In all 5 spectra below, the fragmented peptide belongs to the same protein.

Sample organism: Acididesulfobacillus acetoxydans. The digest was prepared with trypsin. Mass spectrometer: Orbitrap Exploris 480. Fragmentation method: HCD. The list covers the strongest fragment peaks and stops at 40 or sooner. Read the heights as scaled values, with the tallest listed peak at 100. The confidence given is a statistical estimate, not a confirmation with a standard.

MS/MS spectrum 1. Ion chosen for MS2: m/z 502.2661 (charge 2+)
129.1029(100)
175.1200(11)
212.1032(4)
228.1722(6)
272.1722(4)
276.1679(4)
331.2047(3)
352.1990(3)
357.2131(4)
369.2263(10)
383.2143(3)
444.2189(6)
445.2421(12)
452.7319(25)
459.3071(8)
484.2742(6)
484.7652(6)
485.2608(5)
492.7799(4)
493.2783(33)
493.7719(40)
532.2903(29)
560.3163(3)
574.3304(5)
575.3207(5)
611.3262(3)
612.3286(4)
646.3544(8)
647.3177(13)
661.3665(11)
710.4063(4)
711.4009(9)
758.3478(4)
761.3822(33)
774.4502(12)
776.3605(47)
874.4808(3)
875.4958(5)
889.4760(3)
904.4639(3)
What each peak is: 175.1200 -> y1; 272.1722 -> y2; 369.2263 -> y3; 532.2903 -> y4; 647.3177 -> y5; 776.3605 -> y6; 904.4639 -> y7; 452.7319 -> y7²⁺; 228.1722 -> b2; 357.2131 -> b3; 352.1990 -> y3-NH3; 758.3478 -> y6-H2O; 444.2189 -> y7-NH3²⁺
Proposed peptide: VKEDYPPR [secure, 99%]

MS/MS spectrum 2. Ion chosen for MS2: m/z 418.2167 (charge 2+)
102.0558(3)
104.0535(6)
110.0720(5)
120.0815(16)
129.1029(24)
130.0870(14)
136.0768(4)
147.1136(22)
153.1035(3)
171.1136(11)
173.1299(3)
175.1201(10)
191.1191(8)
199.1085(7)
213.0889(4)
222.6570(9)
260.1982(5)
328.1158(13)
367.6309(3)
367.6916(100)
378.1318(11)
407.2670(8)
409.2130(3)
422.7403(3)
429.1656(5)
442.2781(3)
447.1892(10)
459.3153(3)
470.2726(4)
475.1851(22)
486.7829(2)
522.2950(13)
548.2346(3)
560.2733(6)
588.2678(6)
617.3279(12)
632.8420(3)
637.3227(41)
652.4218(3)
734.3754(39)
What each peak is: 147.1136 -> y1; 260.1982 -> y2; 407.2670 -> y3; 522.2950 -> y4; 637.3227 -> y5; 734.3754 -> y6; 367.6916 -> y6²⁺; 199.1085 -> b2; 429.1656 -> b4; 129.1029 -> y1-H2O; 130.0870 -> y1-NH3; 171.1136 -> a2; 409.2130 -> prec-H2O²⁺; 213.0889 -> int. PD; 328.1158 -> int. PDD; 378.1318 -> int. DDF; 475.1851 -> int. PDDF; 588.2678 -> int. PDDFI; 120.0815 -> imm F
Proposed peptide: TPDDFIK [secure, 99%]

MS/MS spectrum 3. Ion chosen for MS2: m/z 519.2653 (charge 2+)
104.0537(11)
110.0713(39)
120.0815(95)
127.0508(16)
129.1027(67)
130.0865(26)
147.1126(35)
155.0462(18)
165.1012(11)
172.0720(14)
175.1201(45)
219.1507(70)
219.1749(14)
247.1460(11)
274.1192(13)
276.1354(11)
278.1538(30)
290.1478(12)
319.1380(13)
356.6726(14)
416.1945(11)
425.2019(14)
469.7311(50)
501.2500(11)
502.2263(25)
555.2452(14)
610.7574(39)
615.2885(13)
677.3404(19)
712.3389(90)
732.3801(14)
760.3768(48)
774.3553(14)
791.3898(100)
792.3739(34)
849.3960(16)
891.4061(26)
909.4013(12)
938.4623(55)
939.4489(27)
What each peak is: 147.1126 -> y1; 278.1538 -> y2; 677.3404 -> y6; 791.3898 -> y7; 938.4623 -> y8; 469.7311 -> y8²⁺; 247.1460 -> b2; 760.3768 -> b7; 891.4061 -> b8; 129.1027 -> y1-H2O; 130.0865 -> y1-NH3; 774.3553 -> y7-NH3; 219.1507 -> a2; 732.3801 -> a7; 172.0720 -> int. NG; 104.0537 -> imm M; 120.0815 -> imm F
Proposed peptide: VFNGRGEMK [secure, 99%]

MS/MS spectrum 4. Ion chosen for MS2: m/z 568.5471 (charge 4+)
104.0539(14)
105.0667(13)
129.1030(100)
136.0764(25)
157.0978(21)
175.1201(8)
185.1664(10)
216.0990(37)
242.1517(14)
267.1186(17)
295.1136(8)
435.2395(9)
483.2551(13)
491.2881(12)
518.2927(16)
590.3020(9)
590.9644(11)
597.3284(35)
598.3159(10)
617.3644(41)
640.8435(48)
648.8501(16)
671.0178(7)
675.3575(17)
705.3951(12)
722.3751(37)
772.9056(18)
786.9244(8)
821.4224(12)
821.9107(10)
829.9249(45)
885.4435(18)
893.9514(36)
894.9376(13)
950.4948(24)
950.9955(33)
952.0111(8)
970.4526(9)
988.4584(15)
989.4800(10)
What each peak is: 175.1201 -> y1; 435.2395 -> y3; 491.2881 -> y7²⁺; 597.3284 -> y9²⁺; 640.8435 -> y10²⁺; 722.3751 -> y11²⁺; 772.9056 -> y12²⁺; 829.9249 -> y13²⁺; 893.9514 -> y14²⁺; 950.4948 -> y15²⁺; 157.0978 -> b2; 885.4435 -> y14-NH3²⁺; 129.1030 -> a2; 216.0990 -> int. SQ; 242.1517 -> int. QL; 136.0764 -> imm Y; 950.9955 -> y15²⁺+i
Proposed peptide: GVSQLQNTYSPDRVKYPYR [secure, 99%]

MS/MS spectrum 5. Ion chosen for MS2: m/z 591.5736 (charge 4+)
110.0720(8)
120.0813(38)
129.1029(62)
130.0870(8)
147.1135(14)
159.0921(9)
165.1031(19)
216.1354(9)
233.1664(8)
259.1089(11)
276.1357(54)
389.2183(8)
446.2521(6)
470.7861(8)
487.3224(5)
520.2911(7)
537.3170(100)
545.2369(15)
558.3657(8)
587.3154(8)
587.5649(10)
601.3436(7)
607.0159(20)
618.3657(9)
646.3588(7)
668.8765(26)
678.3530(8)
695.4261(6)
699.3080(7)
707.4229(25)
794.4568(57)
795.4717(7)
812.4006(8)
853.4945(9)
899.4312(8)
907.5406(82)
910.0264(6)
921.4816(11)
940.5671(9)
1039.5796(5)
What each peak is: 147.1135 -> y1; 487.3224 -> y5; 558.3657 -> y6; 695.4261 -> y7; 853.4945 -> y9; 1039.5796 -> y10; 520.2911 -> y10²⁺; 668.8765 -> y13²⁺; 446.2521 -> y13³⁺; 910.0264 -> y18²⁺; 607.0159 -> y18³⁺; 545.2369 -> b4; 699.3080 -> b6; 812.4006 -> b7; 899.4312 -> b8; 678.3530 -> b19³⁺; 129.1029 -> y1-H2O; 130.0870 -> y1-NH3; 587.3154 -> prec-NH3⁴⁺; 110.0720 -> imm H; 159.0921 -> imm W; 587.5649 -> prec-NH3⁴⁺+i
Proposed peptide: KWDDPGLSKPSLWGTHAVGALK [secure, 99%]
Likely co-fragmented peptide: FQLSGIPPAPR/2 at m/z 591.84, with 276.1357 -> b2; 389.2183 -> b3; 537.3170 -> y5; 646.3588 -> b6; 707.4229 -> y7; 794.4568 -> y8; 907.5406 -> y9

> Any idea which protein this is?
Dimethyl sulfoxide reductase DmsA (DEACI_1722, A0A8S0WHC7).

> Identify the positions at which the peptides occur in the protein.
VKEDYPPR (89-96), GVSQLQNTYSPDRVKYPYR (101-119), KWDDPGLSKPSLWGTHAVGALK (353-374), TPDDFIK (604-610), VFNGRGEMK (748-756).

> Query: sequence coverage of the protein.
The sequence coverage is 65 of 826 residues, equal to 8%.